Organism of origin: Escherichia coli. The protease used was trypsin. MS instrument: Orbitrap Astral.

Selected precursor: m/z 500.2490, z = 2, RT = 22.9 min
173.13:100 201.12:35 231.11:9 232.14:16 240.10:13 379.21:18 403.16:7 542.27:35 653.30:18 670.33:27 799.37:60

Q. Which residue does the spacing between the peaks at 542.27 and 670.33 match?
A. Difference 128.06, in line with glutamine (Q) (residue mass 128.06).

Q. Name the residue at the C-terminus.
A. The residue is arginine (R).

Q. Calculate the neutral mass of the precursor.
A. From (m/z − 1.00728) × 2 we get 998.483 Da.

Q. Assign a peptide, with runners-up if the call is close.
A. SLEQYFGR
P(correct): 0.99

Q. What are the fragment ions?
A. 232.14: y2; 379.21: y3; 542.27: y4; 670.33: y5; 799.37: y6; 201.12: b2; 653.30: y5-NH3; 173.13: a2

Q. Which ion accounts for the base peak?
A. m/z 173.13, ion a2, the first 2 residues (SL), charge 1+, minus CO.

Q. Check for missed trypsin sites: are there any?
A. None.

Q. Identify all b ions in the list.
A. b2.

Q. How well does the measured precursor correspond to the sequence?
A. The calculated value is m/z 500.2483, and the resulting error is +1.3 ppm.